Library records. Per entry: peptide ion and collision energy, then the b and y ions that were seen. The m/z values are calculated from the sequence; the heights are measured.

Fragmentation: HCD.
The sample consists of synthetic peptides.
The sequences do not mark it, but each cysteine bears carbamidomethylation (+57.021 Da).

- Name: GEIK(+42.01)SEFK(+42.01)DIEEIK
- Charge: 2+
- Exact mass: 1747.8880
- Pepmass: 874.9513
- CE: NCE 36
Product m/z	I	annotation
147.113	75	y1
187.071	100	b2
260.197	83	y2
300.155	58	b3
389.239	37	y3
470.261	19	b4
518.282	97	y4
557.293	8	b5
631.366	69	y5
640.324	2	y10^2
686.336	9	b6
745.357	3	b12^2
746.393	68	y6
833.404	3	b7
916.499	43	y7
1063.567	44	y8
1192.610	24	y9
1279.642	73	y10
1449.747	10	y11

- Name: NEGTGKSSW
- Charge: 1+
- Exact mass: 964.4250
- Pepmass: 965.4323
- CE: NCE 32
Product m/z	I	annotation
205.097	13	y1
244.093	80	b2
301.114	41	b3
402.162	46	b4
459.183	35	b5
507.256	62	y4
564.278	79	y5
587.278	44	b6
665.325	28	y6
674.310	100	b7
722.347	86	y7
761.342	43	b8
851.389	19	y8

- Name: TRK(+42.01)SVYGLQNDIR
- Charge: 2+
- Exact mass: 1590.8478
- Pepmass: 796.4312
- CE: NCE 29
Product m/z	I	annotation
175.119	10	y1
258.156	2	b2
288.203	100	y2
517.273	1	y4
652.833	1	b11^2
777.425	2	b6
815.437	4	y7
947.531	2	b8
978.500	5	y8
1075.589	1	b9
1164.601	4	y10
1304.659	54	b11
1334.706	5	y11
1417.743	1	b12

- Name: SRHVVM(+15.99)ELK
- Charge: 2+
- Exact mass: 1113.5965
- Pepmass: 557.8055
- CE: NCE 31
Product m/z	I	annotation
147.113	85	y1
244.140	28	b2
260.197	59	y2
363.689	41	b6^2
428.211	100	b7^2
480.268	12	b4
484.753	13	b8^2
579.336	41	b5
855.414	71	b7
871.471	10	y7
968.498	36	b8

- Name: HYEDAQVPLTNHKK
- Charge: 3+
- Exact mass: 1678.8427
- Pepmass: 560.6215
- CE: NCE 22
Product m/z	I	annotation
147.113	4	y1
275.208	1	y2
301.130	5	b2
308.622	4	b5^2
372.651	26	b6^2
419.251	94	y7^2
422.185	14	b7^2
468.785	8	y8^2
470.712	3	b8^2
545.199	8	b4
568.333	7	y10^2
616.236	11	b5
627.357	8	y5
690.367	6	y12^2
703.328	2	b12^2
740.441	5	y6
744.295	83	b6
767.376	6	b13^2
771.899	13	y13^2
837.494	100	y7
843.363	46	b7
936.562	4	y8